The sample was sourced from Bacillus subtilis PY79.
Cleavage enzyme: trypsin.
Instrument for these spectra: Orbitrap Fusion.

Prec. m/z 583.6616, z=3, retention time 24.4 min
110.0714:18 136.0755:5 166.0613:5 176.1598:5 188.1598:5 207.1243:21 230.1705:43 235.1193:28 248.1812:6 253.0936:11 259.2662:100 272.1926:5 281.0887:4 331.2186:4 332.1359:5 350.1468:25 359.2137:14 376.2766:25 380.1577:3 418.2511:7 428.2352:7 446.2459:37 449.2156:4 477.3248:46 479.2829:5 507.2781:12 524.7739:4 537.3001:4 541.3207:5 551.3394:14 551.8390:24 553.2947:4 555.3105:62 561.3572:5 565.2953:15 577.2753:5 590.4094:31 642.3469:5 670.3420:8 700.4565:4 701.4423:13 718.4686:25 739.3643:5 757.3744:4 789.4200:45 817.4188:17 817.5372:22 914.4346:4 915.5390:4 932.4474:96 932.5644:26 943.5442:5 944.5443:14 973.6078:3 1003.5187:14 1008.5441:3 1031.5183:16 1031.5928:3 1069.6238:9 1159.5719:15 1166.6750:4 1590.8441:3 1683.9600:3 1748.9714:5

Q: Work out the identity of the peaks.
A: 376.2766 is y1, 477.3248 is y2, 590.4094 is y3, 718.4686 is y4, 817.5372 is y5, 932.5644 is y6, 1069.6238 is y7, 1166.6750 is y8, 359.2137 is b1, 446.2459 is b2, 817.4188 is b5, 932.4474 is b6, 1031.5183 is b7, 1159.5719 is b8, 700.4565 is y4-H2O, 701.4423 is y4-NH3, 915.5390 is y6-NH3, 428.2352 is b2-H2O, 565.2953 is b3-H2O, 914.4346 is b6-H2O, 331.2186 is a1, 418.2511 is a2, 555.3105 is a3, 789.4200 is a5, 1003.5187 is a7, 1748.9714 is p, 207.1243 is internal HP-CO, 235.1193 is internal HP, 253.0936 is internal HD, 350.1468 is internal PHD, 449.2156 is internal PHDV, 577.2753 is internal PHDVQ, 110.0714 is immonium H, 230.1705 is intact tag

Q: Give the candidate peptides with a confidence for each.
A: [+229.1629]-ESHPHDVQITK[+229.1629]
Estimated confidence: near certain

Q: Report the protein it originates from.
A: Inosine-5'-monophosphate dehydrogenase (guaB, P21879), residues 470 to 480.